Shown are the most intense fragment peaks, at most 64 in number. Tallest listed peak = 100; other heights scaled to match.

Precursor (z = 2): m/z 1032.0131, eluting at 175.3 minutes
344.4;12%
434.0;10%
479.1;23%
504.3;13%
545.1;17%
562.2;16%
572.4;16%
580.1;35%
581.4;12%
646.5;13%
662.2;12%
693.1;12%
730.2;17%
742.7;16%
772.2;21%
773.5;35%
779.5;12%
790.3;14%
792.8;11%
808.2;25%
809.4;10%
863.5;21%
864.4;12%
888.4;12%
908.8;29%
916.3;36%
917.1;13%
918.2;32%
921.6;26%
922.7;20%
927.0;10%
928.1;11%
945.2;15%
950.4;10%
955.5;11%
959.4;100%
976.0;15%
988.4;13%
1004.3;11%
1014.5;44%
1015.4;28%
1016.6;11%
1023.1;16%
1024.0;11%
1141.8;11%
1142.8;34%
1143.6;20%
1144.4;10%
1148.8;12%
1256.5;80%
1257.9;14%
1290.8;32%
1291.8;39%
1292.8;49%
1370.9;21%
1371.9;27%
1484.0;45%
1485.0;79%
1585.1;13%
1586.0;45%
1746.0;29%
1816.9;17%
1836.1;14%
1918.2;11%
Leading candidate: [TMT6plex]-NC[Carbamidomethyl]PEWLILDITC[Carbamidomethyl]ATQ - 99%
Modifications: a TMT 6/10/11-plex tag on the N-terminus, carbamidomethylation on C2 and carbamidomethylation on C12
Elemental formula: C87[13C]4H144N21[15N]O28S2
Theoretical neutral mass: 2062.0066 Da
Error: +2.4 ppm
Matched intensity: 26%
Order not shown by the fragments: P3-E4, C12-Q15
Annotated peaks: 479.1 (y4), 580.1 (y5), 693.1 (y6), 808.2 (y7), 921.6 (y8), 344.4 (b1), 504.3 (b2), 730.2 (b4), 916.3 (b5), 1142.8 (b7), 1370.9 (b9), 1484.0 (b10), 562.2 (y5-H2O), 790.3 (y7-H2O), 888.4 (a5), 1023.1 (precursor-H2O^2), 809.4 (y7 M+1), 922.7 (y8 M+1)

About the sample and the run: Sample source (organism): Paratrimastix pyriformis. Recorded for this sample: material: cells; tmt channels: differential centrifugation subcellular fractions (LOPIT). Digested with trypsin. MS/MS on Orbitrap Fusion, fragmentation by CID. The fragment scans are low resolution (about ±0.5 m/z).